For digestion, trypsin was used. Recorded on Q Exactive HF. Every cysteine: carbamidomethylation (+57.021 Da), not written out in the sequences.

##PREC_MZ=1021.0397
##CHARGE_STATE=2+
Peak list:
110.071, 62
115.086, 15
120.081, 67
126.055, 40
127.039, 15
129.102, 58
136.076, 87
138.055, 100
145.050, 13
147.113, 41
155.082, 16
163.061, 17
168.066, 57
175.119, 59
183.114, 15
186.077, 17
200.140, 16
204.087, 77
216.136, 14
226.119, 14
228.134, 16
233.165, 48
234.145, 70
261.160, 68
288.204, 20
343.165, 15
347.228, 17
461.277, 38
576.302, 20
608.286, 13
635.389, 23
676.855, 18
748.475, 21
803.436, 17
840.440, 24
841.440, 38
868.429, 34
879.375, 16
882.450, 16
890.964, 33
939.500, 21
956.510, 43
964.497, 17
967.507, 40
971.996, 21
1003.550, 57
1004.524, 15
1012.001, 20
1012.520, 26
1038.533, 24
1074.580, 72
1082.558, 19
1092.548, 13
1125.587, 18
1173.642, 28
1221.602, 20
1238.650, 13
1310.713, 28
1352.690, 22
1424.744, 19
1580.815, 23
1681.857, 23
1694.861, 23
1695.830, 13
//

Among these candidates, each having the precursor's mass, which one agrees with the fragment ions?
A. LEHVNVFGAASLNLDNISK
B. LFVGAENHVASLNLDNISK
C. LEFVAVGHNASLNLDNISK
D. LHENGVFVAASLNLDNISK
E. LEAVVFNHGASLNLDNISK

Option B. Per candidate, the matched b and y ions number 17 for A, 25 for B, 17 for C, 17 for D and 17 for E.

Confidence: high, 99%
Labelled peaks: 147.113 y(1), 234.145 y(2), 347.228 y(3), 461.277 y(4), 576.302 y(5), 803.436 y(7), 1003.550 y(9), 1074.580 y(10), 1173.642 y(11), 1310.713 y(12), 1424.744 y(13), 1681.857 y(16), 841.440 y(16)²⁺, 890.964 y(17)²⁺, 964.497 y(18)²⁺, 261.160 b(2), 868.429 b(8), 967.507 b(9), 1038.533 b(10), 1125.587 b(11), 1238.650 b(12), 1352.690 b(13), 676.855 b(13)²⁺, 1580.815 b(15), 1694.861 b(16), 129.102 y(1)-H2O, 216.136 y(2)-H2O, 882.450 y(17)-NH3²⁺, 1221.602 b(12)-NH3, 233.165 a(2), 840.440 a(8), 939.500 a(9), 1012.520 p-NH3²⁺, 200.140 int(LN-CO), 228.134 int(LN), 343.165 int(NLD), 110.071 imm. H, 120.081 imm. F